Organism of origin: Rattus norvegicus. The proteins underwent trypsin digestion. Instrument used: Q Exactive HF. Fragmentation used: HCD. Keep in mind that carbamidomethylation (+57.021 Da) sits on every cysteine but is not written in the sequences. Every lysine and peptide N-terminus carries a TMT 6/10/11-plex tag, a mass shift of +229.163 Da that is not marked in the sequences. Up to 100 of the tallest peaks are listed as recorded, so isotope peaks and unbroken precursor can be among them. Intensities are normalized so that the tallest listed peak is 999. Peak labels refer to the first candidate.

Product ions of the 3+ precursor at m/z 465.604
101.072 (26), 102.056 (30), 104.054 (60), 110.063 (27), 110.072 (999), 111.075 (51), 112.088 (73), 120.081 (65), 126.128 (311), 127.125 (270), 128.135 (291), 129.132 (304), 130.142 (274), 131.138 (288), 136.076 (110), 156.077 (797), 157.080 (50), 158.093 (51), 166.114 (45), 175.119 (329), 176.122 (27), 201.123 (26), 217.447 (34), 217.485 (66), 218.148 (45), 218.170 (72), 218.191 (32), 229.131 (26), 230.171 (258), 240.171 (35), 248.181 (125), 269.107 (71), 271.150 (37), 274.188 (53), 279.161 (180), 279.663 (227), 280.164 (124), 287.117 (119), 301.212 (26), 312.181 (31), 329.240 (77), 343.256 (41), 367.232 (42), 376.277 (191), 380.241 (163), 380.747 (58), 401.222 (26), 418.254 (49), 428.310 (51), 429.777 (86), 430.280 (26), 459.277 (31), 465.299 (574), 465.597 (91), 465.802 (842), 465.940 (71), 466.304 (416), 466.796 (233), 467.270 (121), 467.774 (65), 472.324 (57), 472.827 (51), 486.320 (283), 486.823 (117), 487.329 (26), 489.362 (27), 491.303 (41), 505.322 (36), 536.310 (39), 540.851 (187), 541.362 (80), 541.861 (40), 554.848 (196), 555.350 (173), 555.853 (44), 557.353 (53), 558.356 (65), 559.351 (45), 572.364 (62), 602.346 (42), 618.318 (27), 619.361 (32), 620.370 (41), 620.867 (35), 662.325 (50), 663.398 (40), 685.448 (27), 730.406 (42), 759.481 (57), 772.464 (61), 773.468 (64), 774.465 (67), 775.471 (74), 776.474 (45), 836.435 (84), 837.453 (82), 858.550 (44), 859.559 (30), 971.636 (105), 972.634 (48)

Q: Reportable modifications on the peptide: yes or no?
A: No, nothing to report.

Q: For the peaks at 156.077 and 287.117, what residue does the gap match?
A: Delta = 131.040; match: methionine (M) (residue mass 131.040).

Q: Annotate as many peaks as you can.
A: 156.077 (y1 +H) | 287.117 (y2 +M) | 759.481 (b3 +KGD) | 380.241 (b3^2) | 858.550 (b4 +V) | 429.777 (b4^2) | 971.636 (b5 +L) | 486.320 (b5^2) | 554.848 (b6^2 +H) | 620.370 (b7^2 +M) | 269.107 (y2-18) | 104.054 (M immonium) | 110.072 (H immonium) | 230.171 (tag ion) | 126.128 (reporter ion) | 127.125 (reporter ion) | 128.135 (reporter ion) | 129.132 (reporter ion) | 130.142 (reporter ion) | 131.138 (reporter ion) | 111.075 (H immonium M+1) | 157.080 (y1 M+1) | 430.280 (b4^2 M+1) | 486.823 (b5^2 M+1) | 487.329 (b5^2 M+2) | 555.350 (b6^2 M+1) | 555.853 (b6^2 M+2) | 620.867 (b7^2 M+1) | 859.559 (b4 M+1) | 972.634 (b5 M+1)

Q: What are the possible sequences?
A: KGDVLHMH
How sure: strong

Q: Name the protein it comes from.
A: peptidylprolyl isomerase (Fkbp2, D3ZZR9), residues 108 to 115 (shared; other genes: 1).

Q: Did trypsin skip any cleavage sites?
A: It contains 1, located after K1.